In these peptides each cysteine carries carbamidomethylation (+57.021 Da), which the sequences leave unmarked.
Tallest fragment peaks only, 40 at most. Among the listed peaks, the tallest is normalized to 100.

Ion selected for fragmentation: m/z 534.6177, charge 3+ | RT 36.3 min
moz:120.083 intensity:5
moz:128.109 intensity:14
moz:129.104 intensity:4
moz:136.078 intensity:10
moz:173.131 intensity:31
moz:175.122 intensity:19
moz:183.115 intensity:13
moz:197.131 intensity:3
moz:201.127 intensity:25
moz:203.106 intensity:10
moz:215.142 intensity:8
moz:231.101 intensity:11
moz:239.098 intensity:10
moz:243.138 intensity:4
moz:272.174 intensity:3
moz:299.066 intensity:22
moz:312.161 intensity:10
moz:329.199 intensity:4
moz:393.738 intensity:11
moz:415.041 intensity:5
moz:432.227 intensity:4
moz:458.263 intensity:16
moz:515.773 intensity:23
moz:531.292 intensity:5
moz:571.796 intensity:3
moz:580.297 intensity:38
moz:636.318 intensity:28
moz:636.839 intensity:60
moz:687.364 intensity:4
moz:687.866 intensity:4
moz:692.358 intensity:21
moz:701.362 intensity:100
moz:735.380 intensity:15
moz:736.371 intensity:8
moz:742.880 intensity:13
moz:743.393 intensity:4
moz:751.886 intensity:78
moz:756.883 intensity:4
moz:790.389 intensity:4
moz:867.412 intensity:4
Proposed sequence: VTELEDEVRN[Deamidated]LRK
Reliability: highly likely, 90%
Close rivals: none
Theoretical neutral mass: 1600.8420 Da
Bonds covered: 7 of 12
From protein: WD repeat-containing protein 18 (WDR18, Q9BV38)
Location: 402-414
Measured neutral mass: 1600.831 Da
Peak labels: 393.738 -> y6^2, 458.263 -> y7^2, 515.773 -> y8^2, 580.297 -> y9^2, 636.839 -> y10^2, 701.362 -> y11^2, 751.886 -> y12^2, 571.796 -> y9-NH3^2, 692.358 -> y11-H2O^2, 742.880 -> y12-H2O^2

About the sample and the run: Sample organism: Homo sapiens. enzyme=trypsin. MS2 fragmentation method: HCD.